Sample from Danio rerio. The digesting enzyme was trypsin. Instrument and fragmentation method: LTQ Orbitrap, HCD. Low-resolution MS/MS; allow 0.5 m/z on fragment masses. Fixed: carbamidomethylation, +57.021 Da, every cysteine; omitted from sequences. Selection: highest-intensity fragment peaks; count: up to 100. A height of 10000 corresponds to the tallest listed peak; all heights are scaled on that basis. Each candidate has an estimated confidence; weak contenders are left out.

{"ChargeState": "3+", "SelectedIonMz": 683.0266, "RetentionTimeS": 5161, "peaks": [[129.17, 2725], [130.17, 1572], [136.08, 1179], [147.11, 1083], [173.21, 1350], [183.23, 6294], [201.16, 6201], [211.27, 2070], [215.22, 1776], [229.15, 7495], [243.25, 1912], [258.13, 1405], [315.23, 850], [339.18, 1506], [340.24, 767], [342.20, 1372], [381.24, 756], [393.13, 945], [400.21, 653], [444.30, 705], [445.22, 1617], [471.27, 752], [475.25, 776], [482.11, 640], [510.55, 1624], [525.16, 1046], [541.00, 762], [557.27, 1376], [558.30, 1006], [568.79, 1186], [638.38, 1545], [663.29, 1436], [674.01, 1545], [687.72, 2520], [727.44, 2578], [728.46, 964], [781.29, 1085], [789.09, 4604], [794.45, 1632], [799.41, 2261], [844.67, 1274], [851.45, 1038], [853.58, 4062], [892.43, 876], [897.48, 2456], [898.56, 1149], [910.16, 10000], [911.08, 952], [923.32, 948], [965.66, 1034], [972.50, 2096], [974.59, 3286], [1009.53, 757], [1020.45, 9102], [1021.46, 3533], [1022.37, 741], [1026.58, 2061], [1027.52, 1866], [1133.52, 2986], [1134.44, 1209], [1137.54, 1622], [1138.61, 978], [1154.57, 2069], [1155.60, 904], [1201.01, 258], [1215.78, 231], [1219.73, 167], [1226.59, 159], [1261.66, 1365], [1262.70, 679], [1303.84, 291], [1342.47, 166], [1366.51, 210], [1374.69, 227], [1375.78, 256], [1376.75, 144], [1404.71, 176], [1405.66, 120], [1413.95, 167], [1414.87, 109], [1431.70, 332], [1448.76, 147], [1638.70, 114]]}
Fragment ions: 147.11 = y1 | 201.16 = a2 | 229.15 = b2 | 258.13 = y2-NH3 | 342.20 = b3 | 471.27 = b4 | 475.25 = y4 | 510.55 = y9++ | 663.29 = y6 | 687.72 = y12++ | 789.09 = y14++ | 794.45 = y7 | 853.58 = y15++ | 897.48 = b8-NH3 | 898.56 = b8-NH3 iso1 | 910.16 = y16++ | 923.32 = y8 | 965.66 = y17-H2O++ | 974.59 = y17++ | 1009.53 = b9-H2O | 1020.45 = y9 | 1021.46 = y9 iso1 | 1133.52 = y10 | 1134.44 = y10 iso1 | 1261.66 = y11 | 1262.70 = y11 iso1 | 1374.69 = y12
Ranked matches:
* VELESDIKLPEMTSSIQK [very high]
Molecular formula: C88H151N21O32S
Monoisotopic mass: 2046.0555 Da
Mass error: +1.2 ppm
Explained intensity: 54%
Cleavages seen: 13 of 17
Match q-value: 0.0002
Measured neutral mass: 2046.058 Da
Order not fixed by the main ion series: S5-D6, T13-S14, S15-Q17